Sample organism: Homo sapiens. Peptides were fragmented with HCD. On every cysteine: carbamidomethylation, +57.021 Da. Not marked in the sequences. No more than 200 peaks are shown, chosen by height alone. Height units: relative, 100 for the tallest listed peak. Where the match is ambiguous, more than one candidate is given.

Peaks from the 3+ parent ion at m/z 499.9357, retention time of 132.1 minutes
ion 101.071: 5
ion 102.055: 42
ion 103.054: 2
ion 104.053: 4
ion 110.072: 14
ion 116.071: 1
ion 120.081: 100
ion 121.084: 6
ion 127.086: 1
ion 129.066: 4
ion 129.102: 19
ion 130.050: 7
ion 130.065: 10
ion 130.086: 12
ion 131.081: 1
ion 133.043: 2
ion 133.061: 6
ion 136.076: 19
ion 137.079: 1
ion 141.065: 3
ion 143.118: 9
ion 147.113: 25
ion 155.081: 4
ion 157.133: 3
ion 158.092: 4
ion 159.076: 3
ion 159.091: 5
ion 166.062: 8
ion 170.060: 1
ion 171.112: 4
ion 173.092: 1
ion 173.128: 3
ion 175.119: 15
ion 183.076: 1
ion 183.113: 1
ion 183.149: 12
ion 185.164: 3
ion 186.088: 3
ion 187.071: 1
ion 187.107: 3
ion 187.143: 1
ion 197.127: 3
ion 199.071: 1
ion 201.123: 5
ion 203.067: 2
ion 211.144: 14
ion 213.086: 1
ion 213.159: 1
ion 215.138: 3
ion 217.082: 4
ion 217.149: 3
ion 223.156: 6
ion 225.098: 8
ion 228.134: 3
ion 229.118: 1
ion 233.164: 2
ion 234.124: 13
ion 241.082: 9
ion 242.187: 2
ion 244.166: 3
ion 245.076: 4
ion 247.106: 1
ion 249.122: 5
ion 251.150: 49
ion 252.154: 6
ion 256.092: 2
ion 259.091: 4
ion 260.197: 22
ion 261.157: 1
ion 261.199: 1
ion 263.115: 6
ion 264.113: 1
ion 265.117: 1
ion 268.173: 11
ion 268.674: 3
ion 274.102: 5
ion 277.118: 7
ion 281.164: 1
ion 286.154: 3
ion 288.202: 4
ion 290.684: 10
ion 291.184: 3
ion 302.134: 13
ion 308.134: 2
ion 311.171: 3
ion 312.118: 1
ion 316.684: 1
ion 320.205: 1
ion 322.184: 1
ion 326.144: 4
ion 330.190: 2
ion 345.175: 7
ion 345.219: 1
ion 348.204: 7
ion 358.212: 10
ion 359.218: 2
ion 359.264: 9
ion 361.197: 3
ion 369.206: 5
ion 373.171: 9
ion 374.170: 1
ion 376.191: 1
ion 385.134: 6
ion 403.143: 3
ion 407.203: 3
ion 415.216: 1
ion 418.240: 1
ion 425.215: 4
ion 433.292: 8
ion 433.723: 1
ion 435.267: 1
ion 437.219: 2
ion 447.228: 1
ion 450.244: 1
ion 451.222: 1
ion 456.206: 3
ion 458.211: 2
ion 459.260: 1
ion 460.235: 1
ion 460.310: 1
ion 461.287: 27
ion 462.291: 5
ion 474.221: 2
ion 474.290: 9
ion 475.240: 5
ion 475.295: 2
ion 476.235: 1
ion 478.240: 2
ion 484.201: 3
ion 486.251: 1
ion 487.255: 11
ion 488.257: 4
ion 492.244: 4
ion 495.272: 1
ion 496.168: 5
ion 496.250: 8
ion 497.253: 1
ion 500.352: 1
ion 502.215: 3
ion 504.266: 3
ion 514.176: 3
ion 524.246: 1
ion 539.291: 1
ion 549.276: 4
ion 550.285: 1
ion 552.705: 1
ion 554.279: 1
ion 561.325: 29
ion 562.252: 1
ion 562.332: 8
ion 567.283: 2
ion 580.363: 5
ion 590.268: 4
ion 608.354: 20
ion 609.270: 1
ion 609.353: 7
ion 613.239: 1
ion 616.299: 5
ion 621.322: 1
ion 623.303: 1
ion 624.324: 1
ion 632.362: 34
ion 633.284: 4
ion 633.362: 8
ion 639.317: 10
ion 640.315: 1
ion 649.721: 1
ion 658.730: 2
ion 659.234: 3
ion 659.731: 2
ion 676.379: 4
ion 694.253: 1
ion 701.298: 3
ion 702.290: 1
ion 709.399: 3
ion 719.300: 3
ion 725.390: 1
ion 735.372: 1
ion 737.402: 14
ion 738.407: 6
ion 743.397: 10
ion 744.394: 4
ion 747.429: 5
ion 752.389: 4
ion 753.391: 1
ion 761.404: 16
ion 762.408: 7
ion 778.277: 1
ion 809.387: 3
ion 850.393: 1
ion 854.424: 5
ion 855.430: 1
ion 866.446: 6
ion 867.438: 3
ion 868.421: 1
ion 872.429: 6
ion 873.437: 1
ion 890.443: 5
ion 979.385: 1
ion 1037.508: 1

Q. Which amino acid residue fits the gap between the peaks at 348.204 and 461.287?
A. Difference 113.083, in line with leucine or isoleucine (L/I) (residue mass 113.084).

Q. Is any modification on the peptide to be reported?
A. No, none to report.

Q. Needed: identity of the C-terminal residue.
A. K (lysine).

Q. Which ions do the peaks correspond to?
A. 102.055 (imm. E), 110.072 (imm. H), 120.081 (imm. F), 121.084 (imm. F 13C), 129.102 (y1-H2O), 130.086 (y1-NH3), 131.081 (int(AS-CO)), 141.065 (int(AS-H2O)), 147.113 (y1), 159.076 (int(AS)), 183.149 (int(PI-CO)), 185.164 (int(VI-CO)), 203.067 (int(SD)), 211.144 (int(PI)), 213.159 (int(VI)), 223.156 (a2), 233.164 (int(IF-CO)), 241.082 (int(EE-H2O)), 242.187 (y2-H2O), 249.122 (int(FE-CO)), 251.150 (b2), 252.154 (b2 13C), 256.092 (int(ASD-H2O)), 259.091 (int(EE)), 260.197 (y2), 261.157 (int(IF)), 261.199 (y2 13C), 274.102 (int(ASD)), 277.118 (int(FE)), 281.164 (y5(2+)), 302.134 (int(SDV)), 316.684 (y6(2+)), 320.205 (a3), 330.190 (b3-H2O), 348.204 (b3), 358.212 (int(PIF)), 359.218 (int(PIF) 13C), 359.264 (y3), 369.206 (b6(2+)), 373.171 (int(ASDV)), 403.143 (int(EASD)), 415.216 (int(SDVI)), 433.292 (a4), 433.723 (b7(2+)), 437.219 (y8-NH3(2+)), 460.235 (b8-H2O(2+)), 461.287 (b4), 462.291 (b4 13C), 474.290 (y4), 475.295 (y4 13C), 487.255 (int(PIFE)), 488.257 (int(PIFE) 13C), 495.272 (int(HPIF)), 561.325 (y5), 562.332 (y5 13C), 567.283 (y10-NH3(2+)), 580.363 (a5), 608.354 (b5), 609.353 (b5 13C), 616.299 (int(PIFEE)), 624.324 (y11(2+)), 632.362 (y6), 633.362 (y6 13C), 709.399 (a6), 737.402 (b6), 738.407 (b6 13C), 743.397 (y7-H2O), 744.394 (y7-H2O 13C), 761.404 (y7), 762.408 (y7 13C), 866.446 (b7), 872.429 (y8-H2O), 873.437 (y8-H2O 13C), 890.443 (y8), 1037.508 (y9)

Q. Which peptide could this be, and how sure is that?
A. LHPIFEEASDVIK
Match confidence: 0.99

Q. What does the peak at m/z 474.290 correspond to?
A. The peak at m/z 474.290 is assigned to y4, which represents the last 4 residues (DVIK), charge 1+.

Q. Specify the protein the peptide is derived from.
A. Endoplasmic reticulum resident protein 44 (ERP44, Q9BS26), residues 64 to 76.